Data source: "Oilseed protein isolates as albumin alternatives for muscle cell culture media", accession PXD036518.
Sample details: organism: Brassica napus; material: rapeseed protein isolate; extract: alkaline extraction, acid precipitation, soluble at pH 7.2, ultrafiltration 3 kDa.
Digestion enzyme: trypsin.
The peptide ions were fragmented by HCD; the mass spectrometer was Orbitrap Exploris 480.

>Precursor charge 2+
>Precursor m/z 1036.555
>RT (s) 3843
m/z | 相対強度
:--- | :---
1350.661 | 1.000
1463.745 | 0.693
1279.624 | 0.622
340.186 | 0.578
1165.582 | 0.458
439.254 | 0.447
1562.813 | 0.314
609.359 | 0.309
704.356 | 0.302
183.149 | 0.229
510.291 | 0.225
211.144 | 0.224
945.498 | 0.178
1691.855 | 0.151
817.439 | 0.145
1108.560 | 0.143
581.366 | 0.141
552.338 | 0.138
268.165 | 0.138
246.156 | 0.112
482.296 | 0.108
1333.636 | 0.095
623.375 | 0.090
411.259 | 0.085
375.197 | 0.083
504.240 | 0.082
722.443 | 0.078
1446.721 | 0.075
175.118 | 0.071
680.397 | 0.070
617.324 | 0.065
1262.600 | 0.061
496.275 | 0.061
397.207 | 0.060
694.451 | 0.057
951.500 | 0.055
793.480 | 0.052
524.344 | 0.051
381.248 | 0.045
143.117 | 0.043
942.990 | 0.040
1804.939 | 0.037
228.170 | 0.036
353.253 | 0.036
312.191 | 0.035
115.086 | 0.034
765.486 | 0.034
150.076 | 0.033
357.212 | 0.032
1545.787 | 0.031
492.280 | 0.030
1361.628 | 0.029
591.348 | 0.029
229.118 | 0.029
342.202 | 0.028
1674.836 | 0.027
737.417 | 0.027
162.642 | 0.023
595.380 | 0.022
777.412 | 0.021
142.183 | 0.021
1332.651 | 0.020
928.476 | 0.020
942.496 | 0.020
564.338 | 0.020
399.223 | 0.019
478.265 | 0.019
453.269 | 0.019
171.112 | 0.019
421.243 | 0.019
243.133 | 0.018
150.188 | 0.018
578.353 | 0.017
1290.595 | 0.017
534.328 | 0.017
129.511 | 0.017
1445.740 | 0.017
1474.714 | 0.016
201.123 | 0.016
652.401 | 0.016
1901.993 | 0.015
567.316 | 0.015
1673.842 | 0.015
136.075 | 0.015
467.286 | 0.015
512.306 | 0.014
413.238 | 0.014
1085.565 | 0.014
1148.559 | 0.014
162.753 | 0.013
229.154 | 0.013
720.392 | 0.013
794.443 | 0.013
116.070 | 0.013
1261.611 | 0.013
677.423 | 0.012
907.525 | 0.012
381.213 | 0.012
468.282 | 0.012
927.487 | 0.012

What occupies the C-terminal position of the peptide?
Arginine, written R.

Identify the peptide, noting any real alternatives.
- GLPLEVIANGYQISLEEAR [99%]

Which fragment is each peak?
y_1 +R 175.118; y_2 +A 246.156; y_3 +E 375.197; y_4 +E 504.240; y_5 +L 617.324; y_6 +S 704.356; y_7 +I 817.439; y_8 +Q 945.498; y_9 +Y 1108.560; y_10 +G 1165.582; y_11 +N 1279.624; y_12 +A 1350.661; y_13 +I 1463.745; y_14 +V 1562.813; y_15 +E 1691.855; y_16 +L 1804.939; y_17 +P 1901.993; y_17++ 951.500; b_2 +GL 171.112; b_3 +P 268.165; b_4 +L 381.248; b_5 +E 510.291; b_6 +V 609.359; b_7 +I 722.443; b_8 +A 793.480; b_9 +N 907.525; y_8-H2O 927.487; y_8-NH3 928.476; y_10-NH3 1148.559; y_11-H2O 1261.611; y_11-NH3 1262.600; y_12-H2O 1332.651; y_12-NH3 1333.636; y_13-H2O 1445.740; y_13-NH3 1446.721; y_14-NH3 1545.787; y_15-H2O 1673.842; y_15-NH3 1674.836; y_17-H2O++ 942.496; y_17-NH3++ 942.990; b_5-H2O 492.280; b_6-H2O 591.348; a_2 143.117; a_4 353.253; a_5 482.296; a_6 581.366; a_7 694.451; a_8 765.486; int LP-CO 183.149; int IS 201.123; int LP 211.144; int EV 229.118; int LE 243.133; int PLE 340.186; int LEV 342.202; int EVIA 413.238; int PLEV 439.254; int LPLE 453.269; int PLEVI 552.338; int PLEVIA 623.375; imm(Y) 136.075